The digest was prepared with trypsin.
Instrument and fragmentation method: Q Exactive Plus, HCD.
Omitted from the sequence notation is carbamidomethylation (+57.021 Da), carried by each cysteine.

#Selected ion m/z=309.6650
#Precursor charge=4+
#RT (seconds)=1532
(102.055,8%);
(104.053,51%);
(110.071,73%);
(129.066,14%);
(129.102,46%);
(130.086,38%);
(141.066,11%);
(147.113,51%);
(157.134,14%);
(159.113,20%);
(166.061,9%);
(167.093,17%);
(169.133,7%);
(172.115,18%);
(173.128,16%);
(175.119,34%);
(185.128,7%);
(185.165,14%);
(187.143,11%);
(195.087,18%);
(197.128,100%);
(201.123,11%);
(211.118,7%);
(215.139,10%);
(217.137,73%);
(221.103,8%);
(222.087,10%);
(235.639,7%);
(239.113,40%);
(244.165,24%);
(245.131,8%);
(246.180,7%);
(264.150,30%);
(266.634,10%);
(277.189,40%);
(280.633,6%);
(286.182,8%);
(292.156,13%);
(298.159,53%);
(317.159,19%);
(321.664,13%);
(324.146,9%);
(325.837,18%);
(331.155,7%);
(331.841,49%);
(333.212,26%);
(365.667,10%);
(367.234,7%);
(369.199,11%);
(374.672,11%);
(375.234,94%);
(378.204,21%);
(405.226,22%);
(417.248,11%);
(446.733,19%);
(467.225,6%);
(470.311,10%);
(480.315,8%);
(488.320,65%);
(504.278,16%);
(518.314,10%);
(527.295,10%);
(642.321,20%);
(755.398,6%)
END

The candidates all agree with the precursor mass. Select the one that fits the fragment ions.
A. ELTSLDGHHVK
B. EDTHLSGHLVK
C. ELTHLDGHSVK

The answer is C, ELTHLDGHSVK.

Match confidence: near certain
Matched peaks: 102.055 [a1]; 110.071 [immonium H]; 129.102 [y1-18]; 130.086 [y1-17]; 147.113 [y1]; 215.139 [a2]; 235.639 [y4^2+]; 246.180 [y2]; 264.150 [y5^2+]; 298.159 [y8^3+]; 321.664 [y6^2+]; 331.841 [y9^3+]; 333.212 [y3]; 369.199 [y7-18^2+]; 378.204 [y7^2+]; 446.733 [y8^2+]; 467.225 [int THLD]; 527.295 [y5]; 642.321 [y6]; 755.398 [y7]